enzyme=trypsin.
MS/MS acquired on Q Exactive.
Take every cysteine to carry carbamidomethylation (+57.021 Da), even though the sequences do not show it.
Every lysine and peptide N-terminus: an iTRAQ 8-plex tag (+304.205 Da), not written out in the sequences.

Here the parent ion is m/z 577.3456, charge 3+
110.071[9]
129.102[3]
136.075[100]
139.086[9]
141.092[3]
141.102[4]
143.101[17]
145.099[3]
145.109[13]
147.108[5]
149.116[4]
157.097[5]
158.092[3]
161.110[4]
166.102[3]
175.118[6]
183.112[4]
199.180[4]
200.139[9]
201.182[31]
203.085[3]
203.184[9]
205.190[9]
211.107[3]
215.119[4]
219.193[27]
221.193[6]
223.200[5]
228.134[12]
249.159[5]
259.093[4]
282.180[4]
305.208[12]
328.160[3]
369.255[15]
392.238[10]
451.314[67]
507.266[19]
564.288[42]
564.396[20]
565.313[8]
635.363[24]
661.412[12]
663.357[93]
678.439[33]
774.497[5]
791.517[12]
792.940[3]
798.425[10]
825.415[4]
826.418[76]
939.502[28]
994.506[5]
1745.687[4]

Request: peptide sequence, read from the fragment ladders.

The precursor sits at m/z 577.3456 with charge 3+, so the neutral mass is 1729.015 Da.

y-ion ladder, read starting at the C-terminus, from H2O plus a proton (19.018):
y1 451.314: +432.296 = K(+304.21)
y2 564.396: +113.082 = L/I
y3 678.439: +114.043 = N
y4 791.517: +113.078 = L/I
Last y -> MH+ (whole peptide): 938.51 = a gap, not read here

Stepping through the b ions from the N-terminus, beginning from a proton (1.007):
b1 392.238: +391.231 = S with the terminal +304.21
b2 507.266: +115.028 = D
b3 564.288: +57.022 = G
b4 663.357: +99.069 = V
b5 826.418: +163.061 = Y
b6 939.502: +113.084 = L/I

SDGVYIINLK is the matched peptide, and its calculated mass is 1729.024 Da. These steps cannot tell L from I.

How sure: 0.99
Fragment ions: 129.102 internal GV-CO, 136.075 immonium Y, 157.097 internal GV, 200.139 internal IN-CO, 228.134 internal IN, 305.208 intact tag, 392.238 b(1), 451.314 y(1), 507.266 b(2), 564.288 b(3), 564.396 y(2), 635.363 a(4), 661.412 y(3)-NH3, 663.357 b(4), 678.439 y(3), 774.497 y(4)-NH3, 791.517 y(4), 798.425 a(5), 826.418 b(5), 939.502 b(6)